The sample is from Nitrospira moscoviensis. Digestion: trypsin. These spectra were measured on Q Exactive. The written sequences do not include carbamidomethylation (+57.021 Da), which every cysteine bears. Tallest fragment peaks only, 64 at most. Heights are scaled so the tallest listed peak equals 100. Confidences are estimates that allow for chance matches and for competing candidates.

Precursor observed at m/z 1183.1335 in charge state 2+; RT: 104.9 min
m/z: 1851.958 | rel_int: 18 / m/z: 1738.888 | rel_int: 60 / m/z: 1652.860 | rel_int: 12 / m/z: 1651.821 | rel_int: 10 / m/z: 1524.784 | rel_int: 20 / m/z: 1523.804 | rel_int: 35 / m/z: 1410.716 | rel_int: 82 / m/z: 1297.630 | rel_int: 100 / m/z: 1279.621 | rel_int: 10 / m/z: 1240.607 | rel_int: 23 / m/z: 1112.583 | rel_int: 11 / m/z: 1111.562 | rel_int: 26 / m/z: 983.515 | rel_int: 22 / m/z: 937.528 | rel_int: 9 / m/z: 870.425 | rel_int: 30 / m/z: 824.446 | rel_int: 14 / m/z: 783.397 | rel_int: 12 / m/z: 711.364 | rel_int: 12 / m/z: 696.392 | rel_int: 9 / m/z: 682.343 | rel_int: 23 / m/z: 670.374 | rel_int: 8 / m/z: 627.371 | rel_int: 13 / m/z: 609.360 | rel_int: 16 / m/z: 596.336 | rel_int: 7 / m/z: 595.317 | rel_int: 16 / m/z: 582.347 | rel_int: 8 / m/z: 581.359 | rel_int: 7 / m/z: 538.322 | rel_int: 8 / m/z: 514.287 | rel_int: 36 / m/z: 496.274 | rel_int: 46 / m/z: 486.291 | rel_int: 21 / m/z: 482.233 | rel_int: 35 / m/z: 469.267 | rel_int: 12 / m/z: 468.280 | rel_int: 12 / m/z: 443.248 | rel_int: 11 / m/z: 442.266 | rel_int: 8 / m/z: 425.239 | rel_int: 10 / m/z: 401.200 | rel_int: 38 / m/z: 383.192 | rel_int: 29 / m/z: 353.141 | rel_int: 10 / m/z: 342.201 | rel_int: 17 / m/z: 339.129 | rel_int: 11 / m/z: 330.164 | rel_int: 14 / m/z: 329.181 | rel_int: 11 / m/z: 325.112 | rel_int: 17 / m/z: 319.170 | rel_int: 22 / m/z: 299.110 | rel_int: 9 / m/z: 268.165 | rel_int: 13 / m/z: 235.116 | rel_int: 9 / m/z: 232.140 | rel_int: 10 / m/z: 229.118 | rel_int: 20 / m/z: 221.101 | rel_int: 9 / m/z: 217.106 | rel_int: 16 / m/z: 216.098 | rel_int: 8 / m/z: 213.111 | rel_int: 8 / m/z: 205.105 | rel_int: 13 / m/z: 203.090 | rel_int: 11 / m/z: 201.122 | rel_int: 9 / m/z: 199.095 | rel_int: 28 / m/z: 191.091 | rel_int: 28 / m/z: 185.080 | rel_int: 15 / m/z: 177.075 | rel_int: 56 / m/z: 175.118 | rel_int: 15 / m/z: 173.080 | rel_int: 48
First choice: ATIDLISQILGEQLSTSIYSGR - very high, 99%
Monoisotopic mass: 2364.2537 Da | Precursor mass error: -0.5 ppm | Explained intensity: 68% | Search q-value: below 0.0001 | Neutral mass: 2364.252 Da | Stretches of unproven order: A1-D4, S7-Q8
Ions assigned:
y1 175.118
y2 232.140
y3 319.170
y4 482.233
y5 595.317
y6 682.343
y7 783.397
y8 870.425
y9 983.515
y10 1111.562
y11 1240.607
y12 1297.630
y13 1410.716
y14 1523.804
y16 1738.888
y17 1851.958
b4 401.200
b5 514.287
b6 627.371
y12-H2O 1279.621
b3-H2O 268.165
b4-H2O 383.192
b5-H2O 496.274
b6-H2O 609.360
b7-H2O 696.392
b8-H2O 824.446
b9-H2O 937.528
a5 486.291
internal IS 201.122
internal SQ 216.098
internal ID 229.118
internal ISQ 329.181
internal TID 330.164
internal IDL 342.201
internal LISQ 442.266
internal TIDL 443.248